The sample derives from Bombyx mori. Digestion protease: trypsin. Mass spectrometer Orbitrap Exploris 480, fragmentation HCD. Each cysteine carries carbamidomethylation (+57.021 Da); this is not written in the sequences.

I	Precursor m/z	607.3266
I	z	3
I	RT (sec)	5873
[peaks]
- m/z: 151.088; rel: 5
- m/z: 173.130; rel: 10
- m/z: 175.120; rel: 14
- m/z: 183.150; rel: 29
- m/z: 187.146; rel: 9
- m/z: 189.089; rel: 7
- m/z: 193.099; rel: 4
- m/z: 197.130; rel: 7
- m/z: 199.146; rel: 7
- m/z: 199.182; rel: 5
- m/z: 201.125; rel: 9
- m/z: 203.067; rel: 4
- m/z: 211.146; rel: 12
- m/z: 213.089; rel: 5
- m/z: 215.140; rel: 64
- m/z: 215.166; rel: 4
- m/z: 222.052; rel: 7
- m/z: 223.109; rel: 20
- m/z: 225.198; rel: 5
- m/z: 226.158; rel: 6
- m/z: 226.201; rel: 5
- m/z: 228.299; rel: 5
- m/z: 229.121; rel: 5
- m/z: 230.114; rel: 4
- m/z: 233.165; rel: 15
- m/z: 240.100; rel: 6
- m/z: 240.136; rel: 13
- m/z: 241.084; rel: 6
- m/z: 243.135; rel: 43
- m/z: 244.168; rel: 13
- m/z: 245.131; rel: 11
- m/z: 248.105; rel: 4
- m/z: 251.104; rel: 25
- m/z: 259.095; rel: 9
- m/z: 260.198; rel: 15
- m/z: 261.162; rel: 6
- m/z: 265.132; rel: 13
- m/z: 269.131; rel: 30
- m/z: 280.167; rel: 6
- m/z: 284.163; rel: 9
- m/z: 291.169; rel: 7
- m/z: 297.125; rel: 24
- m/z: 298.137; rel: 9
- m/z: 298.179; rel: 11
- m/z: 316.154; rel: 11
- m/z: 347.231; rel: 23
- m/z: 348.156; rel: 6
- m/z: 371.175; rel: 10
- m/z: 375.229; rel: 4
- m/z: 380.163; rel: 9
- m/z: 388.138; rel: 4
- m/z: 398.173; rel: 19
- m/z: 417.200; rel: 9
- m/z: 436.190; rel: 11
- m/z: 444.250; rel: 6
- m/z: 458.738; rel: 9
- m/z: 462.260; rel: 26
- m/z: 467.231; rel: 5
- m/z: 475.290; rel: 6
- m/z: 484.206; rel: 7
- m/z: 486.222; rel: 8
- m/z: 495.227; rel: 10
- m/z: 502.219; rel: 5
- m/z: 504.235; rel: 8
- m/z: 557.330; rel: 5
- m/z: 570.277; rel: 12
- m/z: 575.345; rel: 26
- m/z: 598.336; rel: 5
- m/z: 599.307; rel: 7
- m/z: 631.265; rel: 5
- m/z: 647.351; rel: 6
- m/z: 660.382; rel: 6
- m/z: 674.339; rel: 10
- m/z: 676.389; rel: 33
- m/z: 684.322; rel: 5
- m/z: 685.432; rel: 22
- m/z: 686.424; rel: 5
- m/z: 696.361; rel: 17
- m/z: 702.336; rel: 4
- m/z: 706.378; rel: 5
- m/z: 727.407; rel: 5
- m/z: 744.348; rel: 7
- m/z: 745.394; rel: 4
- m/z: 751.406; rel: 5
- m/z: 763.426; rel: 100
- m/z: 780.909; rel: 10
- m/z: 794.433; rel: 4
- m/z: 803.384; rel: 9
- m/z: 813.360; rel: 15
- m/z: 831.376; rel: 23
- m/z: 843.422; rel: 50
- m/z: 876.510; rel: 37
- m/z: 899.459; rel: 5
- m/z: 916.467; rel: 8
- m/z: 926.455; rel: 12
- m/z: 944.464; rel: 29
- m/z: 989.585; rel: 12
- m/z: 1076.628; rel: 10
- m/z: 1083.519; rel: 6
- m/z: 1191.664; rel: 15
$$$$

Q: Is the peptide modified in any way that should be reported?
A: Nope.

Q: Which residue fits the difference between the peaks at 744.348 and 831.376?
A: The distance between the peaks is 87.028, which fits the residue mass of serine (S), 87.032.

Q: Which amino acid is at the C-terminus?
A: Lysine (K)

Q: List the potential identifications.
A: IEEEKDSLLSTLDSIK [secure, 99%]

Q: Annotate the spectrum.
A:
* 173.130 = int SL-CO
* 189.089 = int ST
* 201.125 = int SL
* 203.067 = int DS
* 215.140 = a2
* 229.121 = int LD
* 241.084 = int EE-H2O
* 243.135 = b2
* 259.095 = int EE
* 260.198 = y2
* 316.154 = int DSL
* 347.231 = y3
* 388.138 = int EEE
* 417.200 = int STLD
* 444.250 = y4-H2O
* 462.260 = y4
* 502.219 = int EEKD
* 557.330 = y5-H2O
* 575.345 = y5
* 660.382 = y12++
* 676.389 = y6
* 744.348 = b6
* 763.426 = y7
* 780.909 = y14-NH3++
* 803.384 = a7
* 813.360 = b7-H2O
* 831.376 = b7
* 876.510 = y8
* 916.467 = a8
* 926.455 = b8-H2O
* 944.464 = b8
* 989.585 = y9
* 1076.628 = y10
* 1191.664 = y11

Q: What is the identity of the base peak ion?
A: m/z 763.426 = y7; the last 7 residues (STLDSIK), charge 1+.

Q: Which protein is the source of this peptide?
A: BAG family molecular chaperone regulator 2 (A0A8R2R834), residues 57 to 72 (other genes whose proteins hold it: 7).

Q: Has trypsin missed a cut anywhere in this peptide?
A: 1 (after K5).